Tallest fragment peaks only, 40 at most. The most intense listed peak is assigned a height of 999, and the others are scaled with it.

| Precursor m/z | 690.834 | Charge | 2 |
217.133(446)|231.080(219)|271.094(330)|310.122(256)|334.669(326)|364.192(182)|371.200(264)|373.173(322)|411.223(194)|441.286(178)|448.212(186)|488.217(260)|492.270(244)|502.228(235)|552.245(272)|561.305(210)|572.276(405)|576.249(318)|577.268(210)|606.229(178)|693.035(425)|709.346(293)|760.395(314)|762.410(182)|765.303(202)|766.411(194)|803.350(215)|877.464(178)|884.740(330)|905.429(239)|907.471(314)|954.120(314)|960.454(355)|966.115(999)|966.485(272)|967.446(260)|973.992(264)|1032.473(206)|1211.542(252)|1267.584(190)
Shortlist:
- LMDNFAQLWDK 99%
Mods: none
Formula: C63H93N15O18S
Monoisotopic mass: 1379.6544 Da
Cleavages seen: 4 of 10
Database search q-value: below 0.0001
Source protein: Starch-binding associating with outer membrane (SAMN05444388_101373, A0A1M5GES7)
Ion assignments: y4 561.305, y6 760.395, b7-NH3 803.350, y7 907.471, y10 1267.584

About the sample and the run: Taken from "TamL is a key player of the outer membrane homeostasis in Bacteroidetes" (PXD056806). Sample organism: Flavobacterium johnsoniae. Sample details: medium: CYE medium. The protease used was trypsin. Run on timsTOF Pro.